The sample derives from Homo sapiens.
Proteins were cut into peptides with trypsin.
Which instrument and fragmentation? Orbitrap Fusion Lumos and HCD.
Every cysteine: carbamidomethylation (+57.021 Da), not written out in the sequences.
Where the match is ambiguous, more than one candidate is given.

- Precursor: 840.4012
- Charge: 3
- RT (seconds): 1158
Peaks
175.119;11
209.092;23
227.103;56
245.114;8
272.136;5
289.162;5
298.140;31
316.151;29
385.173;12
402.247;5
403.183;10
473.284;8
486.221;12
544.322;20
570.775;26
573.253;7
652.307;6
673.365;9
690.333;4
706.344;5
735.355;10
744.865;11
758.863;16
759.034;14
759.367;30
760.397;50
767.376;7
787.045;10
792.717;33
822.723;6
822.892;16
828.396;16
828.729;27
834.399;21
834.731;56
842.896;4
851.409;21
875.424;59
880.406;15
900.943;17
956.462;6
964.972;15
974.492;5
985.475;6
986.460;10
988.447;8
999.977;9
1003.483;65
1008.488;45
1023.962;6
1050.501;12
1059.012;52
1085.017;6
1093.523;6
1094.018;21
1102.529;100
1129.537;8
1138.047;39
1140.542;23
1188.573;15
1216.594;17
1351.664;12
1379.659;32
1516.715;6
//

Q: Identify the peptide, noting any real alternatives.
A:
1. (ac)-TTASTSQVRQNYHQDSEAAINR, probability 0.99

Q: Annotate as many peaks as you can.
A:
y1	175.119
b2-H2O	227.103
b2	245.114
y2-NH3	272.136
y2	289.162
b3-H2O	298.140
b3	316.151
b4-H2O	385.173
y3	402.247
b4	403.183
y4	473.284
b5-H2O	486.221
y5	544.322
y10^2+	570.775
b6-H2O	573.253
y11^2+	652.307
y6	673.365
b12^2+	690.333
y19^3+	735.355
b13^2+	758.863
y20^3+	759.034
y20^3+ isotope	759.367
y7	760.397
y21^3+	792.717
b14^2+	822.892
p-H2O^3+	834.399
p-NH3^3+	834.731
y14-NH3^2+	842.896
y14^2+	851.409
y8	875.424
b15^2+	880.406
y15^2+	900.943
y16^2+	964.972
b9	974.492
y9-H2O	985.475
y9-NH3	986.460
b17^2+	988.447
y17-NH3^2+	999.977
y9	1003.483
y17^2+	1008.488
b18^2+	1023.962
y18-NH3^2+	1050.501
y18^2+	1059.012
y19-H2O^2+	1093.523
y19-NH3^2+	1094.018
y20-NH3^2+	1129.537
y20^2+	1138.047
y10	1140.542
y21^2+	1188.573
b11	1216.594
a12	1351.664
b12	1379.659
b13	1516.715